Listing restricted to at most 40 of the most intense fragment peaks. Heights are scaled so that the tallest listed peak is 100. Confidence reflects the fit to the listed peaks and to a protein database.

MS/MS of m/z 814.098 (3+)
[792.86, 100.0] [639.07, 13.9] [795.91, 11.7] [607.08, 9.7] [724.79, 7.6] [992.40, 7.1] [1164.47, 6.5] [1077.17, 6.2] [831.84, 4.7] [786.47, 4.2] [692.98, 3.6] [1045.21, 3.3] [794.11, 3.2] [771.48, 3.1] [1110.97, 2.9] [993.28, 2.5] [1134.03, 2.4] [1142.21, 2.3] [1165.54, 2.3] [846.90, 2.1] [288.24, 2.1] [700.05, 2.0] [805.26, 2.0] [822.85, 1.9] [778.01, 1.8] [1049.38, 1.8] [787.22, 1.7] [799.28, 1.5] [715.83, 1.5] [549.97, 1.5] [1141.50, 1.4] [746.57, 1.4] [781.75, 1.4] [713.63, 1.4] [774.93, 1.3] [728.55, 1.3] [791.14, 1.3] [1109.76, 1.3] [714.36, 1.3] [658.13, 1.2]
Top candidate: (tmt)-ILEEYDGDIGK(tmt)M(ox)NAEIR
Reliability: 99%
Mods: a TMT 6/10/11-plex tag on the N-terminus, a TMT 6/10/11-plex tag on K11 and oxidation on M12; Source protein: Glucose-signaling factor 2 (GSF2, Q04697); Location: 338-354; Measured neutral mass: 2439.272 Da
Explained peaks:
[792.86, 100.0] [unknown] [639.07, 13.9] [y9^2] [795.91, 11.7] [unknown] [607.08, 9.7] [unknown] [724.79, 7.6] [y11^2] [992.40, 7.1] [b6] [1164.47, 6.5] [b8] [1077.17, 6.2] [b15^2] [831.84, 4.7] [unknown] [786.47, 4.2] [unknown] [692.98, 3.6] [unknown] [1045.21, 3.3] [unknown] [794.11, 3.2] [unknown] [771.48, 3.1] [unknown] [1110.97, 2.9] [unknown] [993.28, 2.5] [b6 isotope] [1134.03, 2.4] [unknown] [1142.21, 2.3] [unknown] [1165.54, 2.3] [b8 isotope] [846.90, 2.1] [unknown] [288.24, 2.1] [y2] [700.05, 2.0] [y16^3] [805.26, 2.0] [unknown] [822.85, 1.9] [unknown] [778.01, 1.8] [unknown] [1049.38, 1.8] [unknown] [787.22, 1.7] [unknown] [799.28, 1.5] [unknown] [715.83, 1.5] [unknown] [549.97, 1.5] [unknown] [1141.50, 1.4] [unknown] [746.57, 1.4] [unknown] [781.75, 1.4] [unknown] [713.63, 1.4] [unknown] [774.93, 1.3] [unknown] [728.55, 1.3] [unknown] [791.14, 1.3] [unknown] [1109.76, 1.3] [unknown] [714.36, 1.3] [unknown] [658.13, 1.2] [unknown]

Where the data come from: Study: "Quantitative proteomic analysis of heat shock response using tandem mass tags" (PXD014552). The sample under study is from Saccharomyces cerevisiae. Experimental condition: run type: fraction series; method: TMT 2-plex, multinotch SPS-MS3, Orbitrap Fusion; fraction: super-fraction 11. Low-resolution MS/MS; allow 0.5 m/z on fragment masses.